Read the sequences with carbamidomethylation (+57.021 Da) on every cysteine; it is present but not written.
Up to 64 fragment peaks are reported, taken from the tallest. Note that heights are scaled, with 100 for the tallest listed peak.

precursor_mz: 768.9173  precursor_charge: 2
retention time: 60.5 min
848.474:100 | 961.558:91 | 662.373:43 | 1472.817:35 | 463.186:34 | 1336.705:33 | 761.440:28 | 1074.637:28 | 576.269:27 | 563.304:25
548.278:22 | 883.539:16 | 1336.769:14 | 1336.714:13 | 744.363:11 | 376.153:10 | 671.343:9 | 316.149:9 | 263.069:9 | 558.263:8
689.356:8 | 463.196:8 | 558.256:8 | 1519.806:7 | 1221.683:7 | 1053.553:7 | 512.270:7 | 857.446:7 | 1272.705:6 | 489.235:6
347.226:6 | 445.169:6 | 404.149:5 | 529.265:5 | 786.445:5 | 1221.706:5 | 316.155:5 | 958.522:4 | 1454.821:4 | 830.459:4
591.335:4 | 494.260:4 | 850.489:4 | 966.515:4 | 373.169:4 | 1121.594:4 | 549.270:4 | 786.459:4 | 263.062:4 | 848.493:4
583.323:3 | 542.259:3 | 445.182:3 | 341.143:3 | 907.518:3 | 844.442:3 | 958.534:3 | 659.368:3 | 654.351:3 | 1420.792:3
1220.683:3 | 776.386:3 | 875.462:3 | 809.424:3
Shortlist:
1. SIDM[+15.9949]ILSVVSESIK (secure, 99%)
Mods: oxidation on M4 | Calculated monoisotopic mass: 1535.8117 Da | Precursor mass error: +5.5 ppm | Share of listed intensity explained: 70% | Bond coverage: 9 of 13 | Measured neutral mass: 1535.820 Da | Order not fixed by the main ion series: S1-I2, S10-E11, S12-K14
Fragment assignments: 263.069 internal DM[+15.9949]; 316.149 b3; 347.226 y3; 376.153 internal IDM[+15.9949]; 463.186 b4; 489.235 internal IDM[+15.9949]I; 512.270 b5-CH4SO; 548.278 a5; 558.256 b5-H2O; 563.304 y5; 576.269 b5; 662.373 y6; 671.343 b6-H2O; 689.356 b6; 761.440 y7; 776.386 b7; 830.459 y8-H2O; 848.474 y8; 857.446 b8-H2O; 875.462 b8; 961.558 y9; 1074.637 y10; 1221.683 y11; 1272.705 y12-CH4SO; 1336.705 y12

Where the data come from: Taxon: Chryseobacterium nematophagum. Sample details: material: culture supernatant (secreted proteins); time: overnight culture; extract: TCA precipitation. Protease used: trypsin. Instrument | timsTOF HT.